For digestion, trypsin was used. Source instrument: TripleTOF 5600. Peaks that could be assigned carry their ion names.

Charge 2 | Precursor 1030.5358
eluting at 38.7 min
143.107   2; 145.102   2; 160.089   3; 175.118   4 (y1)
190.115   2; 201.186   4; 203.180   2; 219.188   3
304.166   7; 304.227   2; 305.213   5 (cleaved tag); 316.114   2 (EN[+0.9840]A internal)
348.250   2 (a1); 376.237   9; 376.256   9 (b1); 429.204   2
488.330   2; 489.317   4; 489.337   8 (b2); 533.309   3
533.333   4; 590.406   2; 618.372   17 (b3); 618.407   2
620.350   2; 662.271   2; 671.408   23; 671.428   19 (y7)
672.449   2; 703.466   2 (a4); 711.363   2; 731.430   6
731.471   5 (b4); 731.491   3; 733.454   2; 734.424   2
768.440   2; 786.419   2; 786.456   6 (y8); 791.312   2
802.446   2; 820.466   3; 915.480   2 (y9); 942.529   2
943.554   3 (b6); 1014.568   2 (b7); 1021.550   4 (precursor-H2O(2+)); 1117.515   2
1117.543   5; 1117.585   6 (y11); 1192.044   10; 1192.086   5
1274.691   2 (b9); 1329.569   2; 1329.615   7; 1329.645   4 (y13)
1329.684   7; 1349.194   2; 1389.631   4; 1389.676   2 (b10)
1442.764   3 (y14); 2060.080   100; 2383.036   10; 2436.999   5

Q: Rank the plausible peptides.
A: [+304.2054]-AIELPDAMEN[+0.9840]AGAALIR (99%)

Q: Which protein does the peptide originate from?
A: RuBisCO large subunit-binding protein subunit alpha (Ahy_A03g016918, A0A445E4X3), residues 175 to 191; number of other genes with the same peptide: 1.

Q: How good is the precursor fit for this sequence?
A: Calculated m/z 1030.5536 implies an error of -17.3 ppm.

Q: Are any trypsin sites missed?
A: Count: 0.